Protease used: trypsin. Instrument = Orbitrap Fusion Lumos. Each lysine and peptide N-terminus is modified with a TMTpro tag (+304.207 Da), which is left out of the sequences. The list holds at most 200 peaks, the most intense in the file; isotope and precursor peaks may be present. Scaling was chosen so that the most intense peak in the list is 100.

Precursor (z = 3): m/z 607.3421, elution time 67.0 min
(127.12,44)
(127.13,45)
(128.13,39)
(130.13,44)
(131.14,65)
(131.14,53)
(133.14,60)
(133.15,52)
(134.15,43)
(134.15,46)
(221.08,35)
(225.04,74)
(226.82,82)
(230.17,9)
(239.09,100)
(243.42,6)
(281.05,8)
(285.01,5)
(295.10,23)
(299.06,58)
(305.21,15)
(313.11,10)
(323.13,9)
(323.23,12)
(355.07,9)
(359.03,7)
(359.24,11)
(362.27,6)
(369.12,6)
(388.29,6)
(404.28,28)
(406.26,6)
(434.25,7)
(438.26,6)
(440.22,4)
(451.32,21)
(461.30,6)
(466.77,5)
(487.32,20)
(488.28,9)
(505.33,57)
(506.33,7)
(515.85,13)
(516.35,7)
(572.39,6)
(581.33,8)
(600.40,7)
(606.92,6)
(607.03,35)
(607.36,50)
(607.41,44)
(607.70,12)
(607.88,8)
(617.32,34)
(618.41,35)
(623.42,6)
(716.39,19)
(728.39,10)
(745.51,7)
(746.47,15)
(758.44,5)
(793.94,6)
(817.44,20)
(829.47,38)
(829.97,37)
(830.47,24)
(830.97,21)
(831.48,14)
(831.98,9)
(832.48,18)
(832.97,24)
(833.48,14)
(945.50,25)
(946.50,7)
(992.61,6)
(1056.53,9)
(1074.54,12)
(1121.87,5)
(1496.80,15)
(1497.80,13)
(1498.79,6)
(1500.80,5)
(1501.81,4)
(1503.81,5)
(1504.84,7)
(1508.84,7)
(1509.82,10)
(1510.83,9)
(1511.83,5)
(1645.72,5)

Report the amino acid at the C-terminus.
It is arginine (R).

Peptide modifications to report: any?
The answer is no.

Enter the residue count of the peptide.
14 residues in total.

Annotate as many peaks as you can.
* 359.24 = y3 +AIR
* 488.28 = y4 +E
* 617.32 = y5 +E
* 716.39 = y6 +V
* 817.44 = y7 +T
* 945.50 = y9 +GA
* 1074.54 = y10 +E
* 404.28 = b1 +V
* 505.33 = b2 +T
* 618.41 = b3 +L
* 746.47 = b4 +Q
* 1056.53 = y10-H2O
* 487.32 = b2-H2O
* 600.40 = b3-H2O
* 305.21 = intact tag
* 127.12 = reporter ion
* 127.13 = reporter ion
* 128.13 = reporter ion
* 130.13 = reporter ion
* 131.14 = reporter ion
* 131.14 = reporter ion
* 133.14 = reporter ion
* 133.15 = reporter ion
* 134.15 = reporter ion
* 134.15 = reporter ion
* 506.33 = b2 iso1
* 946.50 = y9 iso1

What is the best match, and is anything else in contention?
VTLQEGATVEEAIR
Certainty: firm, 99%

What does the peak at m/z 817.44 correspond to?
The m/z 817.44 peak is y7, meaning the last 7 residues (TVEEAIR), charge 1+.